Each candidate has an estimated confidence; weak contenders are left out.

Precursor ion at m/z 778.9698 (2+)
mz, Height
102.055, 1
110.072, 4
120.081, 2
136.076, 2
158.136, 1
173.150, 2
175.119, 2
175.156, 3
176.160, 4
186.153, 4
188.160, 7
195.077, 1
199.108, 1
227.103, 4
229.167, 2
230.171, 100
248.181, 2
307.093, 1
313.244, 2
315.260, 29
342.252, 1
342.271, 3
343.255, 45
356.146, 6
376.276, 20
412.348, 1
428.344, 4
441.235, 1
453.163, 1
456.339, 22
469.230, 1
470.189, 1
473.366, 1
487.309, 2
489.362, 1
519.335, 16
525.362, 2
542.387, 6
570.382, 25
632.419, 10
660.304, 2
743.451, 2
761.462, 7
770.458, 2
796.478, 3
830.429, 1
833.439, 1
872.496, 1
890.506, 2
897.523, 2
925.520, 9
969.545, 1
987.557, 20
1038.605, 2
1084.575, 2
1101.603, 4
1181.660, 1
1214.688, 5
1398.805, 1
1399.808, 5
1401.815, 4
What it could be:
1) [TMT6plex]-ILNPEEIE[Methyl]K[TMT6plex] (strong, 90%)
Modified residues: a TMT 6/10/11-plex tag on the N-terminus, methylation on E8 and a TMT 6/10/11-plex tag on K9; Formula: C65[13C]8H123N13[15N]2O21; Mass error: +1.5 ppm; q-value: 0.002; Protein: Proteasome subunit alpha type-7 (Psma7, Q9Z2U0); Observed mass: 1555.925 Da
Assignments:
102.055 → immonium E
199.108 → internal-PE-CO
227.103 → internal-PE
230.171 → tag ion
315.260 → a1
343.255 → b1
356.146 → internal-PEE
376.276 → y1
428.344 → a2
456.339 → b2
469.230 → internal-PEEI
470.189 → internal-NPEE
519.335 → y2
542.387 → a3
570.382 → b3
632.419 → y3
743.451 → y4-H2O
761.462 → y4
770.458 → precursor-NH3++
796.478 → b5
872.496 → y5-H2O
890.506 → y5
897.523 → a6
925.520 → b6
969.545 → y6-H2O
987.557 → y6
1038.605 → b7
1084.575 → y7-NH3
1101.603 → y7
1181.660 → b8
1214.688 → y8

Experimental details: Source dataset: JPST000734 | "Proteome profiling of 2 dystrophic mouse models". The specimen is from Mus musculus. Sample details: strain: C57BL/6 background; material: tibialis anterior muscle; health: mixed: healthy and Duchenne muscular dystrophy models; time: 16 weeks of age; multiplexed genotypes: wild type, mdx, mdx52 (3 mice each); fraction: IEF fraction 52. The protease here was trypsin. How were the spectra acquired? On Q Exactive, using HCD.